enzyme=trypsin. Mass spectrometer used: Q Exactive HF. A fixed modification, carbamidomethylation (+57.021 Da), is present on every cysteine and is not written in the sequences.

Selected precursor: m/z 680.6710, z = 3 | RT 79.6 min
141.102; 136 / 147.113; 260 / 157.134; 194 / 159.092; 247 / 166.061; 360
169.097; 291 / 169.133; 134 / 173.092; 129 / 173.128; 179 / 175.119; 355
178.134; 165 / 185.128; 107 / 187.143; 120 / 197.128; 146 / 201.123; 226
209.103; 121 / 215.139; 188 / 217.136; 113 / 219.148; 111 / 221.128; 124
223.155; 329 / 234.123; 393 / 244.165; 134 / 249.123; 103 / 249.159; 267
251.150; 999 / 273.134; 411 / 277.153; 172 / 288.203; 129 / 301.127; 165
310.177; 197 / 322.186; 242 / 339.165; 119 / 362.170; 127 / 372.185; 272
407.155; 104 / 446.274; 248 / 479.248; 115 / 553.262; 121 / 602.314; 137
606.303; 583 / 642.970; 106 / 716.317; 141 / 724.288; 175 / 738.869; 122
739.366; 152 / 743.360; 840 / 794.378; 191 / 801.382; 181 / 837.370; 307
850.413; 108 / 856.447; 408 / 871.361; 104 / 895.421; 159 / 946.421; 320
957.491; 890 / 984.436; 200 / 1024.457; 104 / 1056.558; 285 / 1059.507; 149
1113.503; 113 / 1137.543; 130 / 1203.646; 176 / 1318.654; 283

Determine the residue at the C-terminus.
Residue: arginine (R).

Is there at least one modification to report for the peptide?
Modifications to report: none.

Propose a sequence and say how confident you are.
- LHAEDGVDFVTLHCGITR (very strong, 99%)

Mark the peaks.
m/z 173.128: VT-28 internal
m/z 175.119: y1
m/z 187.143: TL-28 internal
m/z 197.128: TL-18 internal
m/z 201.123: VT internal
m/z 209.103: HA internal
m/z 215.139: TL internal
m/z 223.155: a2
m/z 251.150: b2
m/z 322.186: b3
m/z 362.170: VDF internal
m/z 372.185: y6^2
m/z 446.274: y4
m/z 479.248: y8^2
m/z 602.314: y10^2
m/z 606.303: y5
m/z 642.970: y17^3
m/z 743.360: y6
m/z 837.370: b8
m/z 856.447: y7
m/z 895.421: y16^2
m/z 957.491: y8
m/z 984.436: b9
m/z 1056.558: y9
m/z 1203.646: y10
m/z 1318.654: y11